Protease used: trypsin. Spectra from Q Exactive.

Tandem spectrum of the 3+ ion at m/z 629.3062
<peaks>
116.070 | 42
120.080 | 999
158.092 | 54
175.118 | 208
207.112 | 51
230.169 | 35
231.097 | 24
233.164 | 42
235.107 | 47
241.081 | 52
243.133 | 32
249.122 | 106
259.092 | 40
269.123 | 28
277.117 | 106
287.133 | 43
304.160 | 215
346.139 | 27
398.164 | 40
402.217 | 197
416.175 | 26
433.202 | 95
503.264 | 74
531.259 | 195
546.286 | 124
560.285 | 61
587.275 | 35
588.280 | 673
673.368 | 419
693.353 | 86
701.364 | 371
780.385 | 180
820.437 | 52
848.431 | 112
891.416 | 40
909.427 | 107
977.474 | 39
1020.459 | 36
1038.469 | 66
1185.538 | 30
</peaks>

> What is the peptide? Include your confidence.
[TMT6plex]-GDEGIFEESFIEER (99%)

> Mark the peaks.
imm F at 120.080, y1-NH3 at 158.092, y1 at 175.118, int SF-CO at 207.112, whole tag at 230.169, int EE-CO at 231.097, int SF at 235.107, int EE-H2O at 241.081, int IE at 243.133, int FE-CO at 249.122, int EE at 259.092, int FE at 277.117, y2-NH3 at 287.133, y2 at 304.160, b2 at 402.217, y3-NH3 at 416.175, y3 at 433.202, a3 at 503.264, b3 at 531.259, y4 at 546.286, a4 at 560.285, b4 at 588.280, a5 at 673.368, y5 at 693.353, b5 at 701.364, y6 at 780.385, a6 at 820.437, b6 at 848.431, y7-H2O at 891.416, y7 at 909.427, b7 at 977.474, y8-H2O at 1020.459, y8 at 1038.469, y9 at 1185.538

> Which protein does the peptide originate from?
Sorting nexin-12 (SNX12, Q9UMY4), residues 106 to 119.

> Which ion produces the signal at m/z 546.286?
m/z 546.286 is assigned as y4, that is, the last 4 residues (IEER), charge 1+.